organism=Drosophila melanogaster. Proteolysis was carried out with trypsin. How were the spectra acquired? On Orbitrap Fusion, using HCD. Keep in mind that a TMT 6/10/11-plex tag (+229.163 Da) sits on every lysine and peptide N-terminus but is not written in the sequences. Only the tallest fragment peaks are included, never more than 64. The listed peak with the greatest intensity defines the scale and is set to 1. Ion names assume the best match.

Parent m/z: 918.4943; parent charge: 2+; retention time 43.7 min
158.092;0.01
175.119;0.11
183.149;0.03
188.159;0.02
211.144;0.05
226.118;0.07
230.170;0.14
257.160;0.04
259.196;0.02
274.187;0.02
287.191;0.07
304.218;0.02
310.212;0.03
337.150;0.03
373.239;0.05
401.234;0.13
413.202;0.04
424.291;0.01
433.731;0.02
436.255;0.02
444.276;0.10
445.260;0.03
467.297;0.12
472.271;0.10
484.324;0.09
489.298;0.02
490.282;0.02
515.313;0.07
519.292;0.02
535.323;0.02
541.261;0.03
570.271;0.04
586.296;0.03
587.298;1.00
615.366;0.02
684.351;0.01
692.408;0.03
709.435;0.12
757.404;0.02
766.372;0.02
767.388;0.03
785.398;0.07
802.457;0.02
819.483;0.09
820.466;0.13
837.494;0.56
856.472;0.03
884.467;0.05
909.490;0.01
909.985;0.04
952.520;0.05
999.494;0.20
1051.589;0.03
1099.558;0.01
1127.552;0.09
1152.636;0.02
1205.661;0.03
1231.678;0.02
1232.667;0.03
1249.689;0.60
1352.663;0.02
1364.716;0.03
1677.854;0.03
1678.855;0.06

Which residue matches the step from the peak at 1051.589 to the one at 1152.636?
The interval measures 101.047 and matches threonine (T), residue mass 101.048.

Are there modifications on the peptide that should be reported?
None.

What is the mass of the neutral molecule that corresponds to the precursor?
That works out to 1834.974 Da: (m/z − 1.00728) × 2.

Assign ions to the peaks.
{"587.298": "b4", "1249.689": "y11", "837.494": "y7", "999.494": "b8", "230.170": "tag ion", "401.234": "b2", "820.466": "y7-NH3", "467.297": "y4-NH3", "709.435": "y6", "175.119": "y1", "472.271": "b3", "444.276": "a3", "484.324": "y4", "1127.552": "b9", "785.398": "b6", "226.118": "int. QP", "287.191": "b1", "884.467": "b7", "373.239": "a2", "952.520": "y8", "211.144": "int. PL", "257.160": "y2-NH3", "570.271": "b4-NH3", "413.202": "int. DPTV", "909.985": "p-NH3 2+", "692.408": "y6-NH3", "541.261": "int. PTVDQ", "767.388": "b6-H2O", "183.149": "int. PL-CO", "310.212": "int. PLV", "1232.667": "y11-NH3", "856.472": "a7", "1051.589": "y9", "1364.716": "y12", "259.196": "a1", "1231.678": "y11-H2O", "436.255": "int. PQPL", "1352.663": "b11", "757.404": "a6", "274.187": "y2", "1152.636": "y10", "535.323": "int. PQPLV", "909.490": "p-H2O 2+", "1099.558": "a9", "684.351": "b5", "158.092": "y1-NH3"}

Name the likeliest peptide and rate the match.
1. GNADPTVDQPQPLVR | 99%

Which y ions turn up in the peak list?
y1, y2, y4, y6, y7, y8, y9, y10, y11 and y12.

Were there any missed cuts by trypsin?
No, none.

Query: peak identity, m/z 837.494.
The peak at m/z 837.494 belongs to y7, i.e. the last 7 residues (QPQPLVR), charge 1+.

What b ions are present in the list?
b1, b2, b3, b4, b5, b6, b7, b8, b9 and b11.